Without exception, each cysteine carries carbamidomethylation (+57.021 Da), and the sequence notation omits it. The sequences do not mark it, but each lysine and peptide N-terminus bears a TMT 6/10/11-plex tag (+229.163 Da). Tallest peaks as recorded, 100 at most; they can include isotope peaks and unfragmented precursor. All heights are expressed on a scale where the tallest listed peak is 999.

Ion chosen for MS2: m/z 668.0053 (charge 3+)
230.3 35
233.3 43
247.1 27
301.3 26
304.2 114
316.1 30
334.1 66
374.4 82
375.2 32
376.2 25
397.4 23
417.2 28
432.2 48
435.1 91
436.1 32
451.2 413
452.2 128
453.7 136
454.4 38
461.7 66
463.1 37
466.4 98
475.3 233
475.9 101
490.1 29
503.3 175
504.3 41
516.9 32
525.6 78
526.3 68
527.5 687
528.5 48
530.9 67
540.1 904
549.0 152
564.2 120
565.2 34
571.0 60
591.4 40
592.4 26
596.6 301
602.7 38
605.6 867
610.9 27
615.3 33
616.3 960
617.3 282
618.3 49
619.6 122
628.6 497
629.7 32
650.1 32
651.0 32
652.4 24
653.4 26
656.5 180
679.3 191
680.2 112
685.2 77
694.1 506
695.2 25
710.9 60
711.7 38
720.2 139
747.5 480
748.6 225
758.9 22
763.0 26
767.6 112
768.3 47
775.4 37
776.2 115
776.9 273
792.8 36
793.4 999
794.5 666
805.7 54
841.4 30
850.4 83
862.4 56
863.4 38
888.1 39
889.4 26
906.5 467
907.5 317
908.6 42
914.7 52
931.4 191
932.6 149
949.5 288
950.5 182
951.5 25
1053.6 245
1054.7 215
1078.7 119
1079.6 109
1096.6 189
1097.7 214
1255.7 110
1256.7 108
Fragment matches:
304.2,y2 +ER
451.2,y3 +F
564.2,y4 +I
679.3,y5 +D
793.4,y6 +N
906.5,y7 +I
453.7,y7++
1053.6,y8 +F
527.5,y8++
571.0,y9++ +S
1255.7,y10 +N[+0.9840]
628.6,y10++
694.1,y11++ +M
301.3,b1 +A
432.2,b2 +M
503.3,b3 +A
616.3,b4 +I
747.5,b5 +M
374.4,b5++
862.4,b6 +N[+0.9840]
949.5,b7 +S
1096.6,b8 +F
549.0,b8++
605.6,b9++ +I
720.2,b11++ +ND
850.4,b13++ +IF
775.4,y6-H2O
931.4,b7-H2O
466.4,b7-H2O++
540.1,b8-H2O++
596.6,b9-H2O++
767.6,b12-H2O++
475.3,a3 or b7++
776.9,b12++ or y13-H2O++
452.2,y3 13C
504.3,b3 13C
565.2,y4 13C
617.3,b4 13C
680.2,y5 13C
748.6,b5 13C
794.5,y6 13C
863.4,b6 13C
907.5,y7 13C
950.5,b7 13C
1256.7,y10 13C
Match: AMAIMN[+0.9840]SFINDIFER
Probability correct: 0.98
Modified residues: deamidation on N6
Elemental formula: C86[13C]4H141N20[15N]O26S2
Source protein: Histone H2B (PAPYR_3997, A0ABQ8UJD0)
Position in protein: 60-74
Neutral mass: 2000.994 Da

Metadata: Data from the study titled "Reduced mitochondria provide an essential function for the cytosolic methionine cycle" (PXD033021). Sample organism: Paratrimastix pyriformis. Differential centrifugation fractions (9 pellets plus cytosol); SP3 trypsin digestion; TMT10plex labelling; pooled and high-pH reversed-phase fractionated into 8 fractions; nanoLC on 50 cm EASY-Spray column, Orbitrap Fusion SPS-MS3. Sample details: material: cells; tmt channels: differential centrifugation subcellular fractions (LOPIT). Protein cleavage by trypsin. Spectra were recorded on Orbitrap Fusion using CID fragmentation. The fragment scans are low resolution (about ±0.5 m/z).